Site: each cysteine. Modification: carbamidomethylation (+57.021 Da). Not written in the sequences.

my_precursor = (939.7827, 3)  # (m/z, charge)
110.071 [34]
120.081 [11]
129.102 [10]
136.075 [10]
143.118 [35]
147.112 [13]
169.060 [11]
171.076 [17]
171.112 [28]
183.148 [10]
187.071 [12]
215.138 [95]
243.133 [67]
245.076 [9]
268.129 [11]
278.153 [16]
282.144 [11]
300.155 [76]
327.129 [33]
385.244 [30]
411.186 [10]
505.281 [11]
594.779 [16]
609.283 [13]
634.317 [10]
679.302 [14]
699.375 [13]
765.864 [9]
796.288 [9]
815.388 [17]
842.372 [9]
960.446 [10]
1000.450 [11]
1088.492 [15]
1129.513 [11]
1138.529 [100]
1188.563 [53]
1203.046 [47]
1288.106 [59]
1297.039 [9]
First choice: LEGLEPISEDHYFVPNDIDENIMK
Certainty: 90%
Alternatives: none found
Theoretical neutral mass: 2816.3215 Da; Bonds covered: 10 of 23; Protein match: UDP-N-acetylglucosamine diphosphorylase (Bm2622, A0A1U7F472); Location: 58-81; Taxon: Brugia malayi; Precursor neutral mass: 2816.326 Da; Stretches of unproven order: L1-E2, P6-F13, P15-D19, N21-I22
Interpreted peaks:
110.071 [34] <imm(H)>
120.081 [11] <imm(F)>
129.102 [10] <y1-H2O>
136.075 [10] <imm(Y)>
143.118 [35] <int GL-CO>
147.112 [13] <y1>
169.060 [11] <int EG-H2O>
171.076 [17] <unassigned>
171.112 [28] <int GL>
183.148 [10] <unassigned>
187.071 [12] <int EG>
215.138 [95] <a2>
243.133 [67] <b2>
245.076 [9] <int ED>
268.129 [11] <unassigned>
278.153 [16] <y2>
282.144 [11] <b3-H2O>
300.155 [76] <b3>
327.129 [33] <int PND>
385.244 [30] <unassigned>
411.186 [10] <unassigned>
505.281 [11] <y4>
594.779 [16] <y10(2+)>
609.283 [13] <unassigned>
634.317 [10] <y5>
679.302 [14] <int PISEDH>
699.375 [13] <unassigned>
765.864 [9] <b13(2+)>
796.288 [9] <unassigned>
815.388 [17] <b14(2+)>
842.372 [9] <unassigned>
960.446 [10] <y8-NH3>
1000.450 [11] <unassigned>
1088.492 [15] <unassigned>
1129.513 [11] <y19-H2O(2+)>
1138.529 [100] <y19(2+)>
1188.563 [53] <y10>
1203.046 [47] <y20(2+)>
1288.106 [59] <y22(2+)>
1297.039 [9] <unassigned>

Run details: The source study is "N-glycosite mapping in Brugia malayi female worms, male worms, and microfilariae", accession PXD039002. Sample organism: Brugia malayi. The sample: material: whole worms; time: adult female; treatment: PNGase F deglycosylation in 18O water; extract: total tryptic peptides (no enrichment). Enzymatic digestion was performed using trypsin. Mass spectrometer Q Exactive, fragmentation HCD.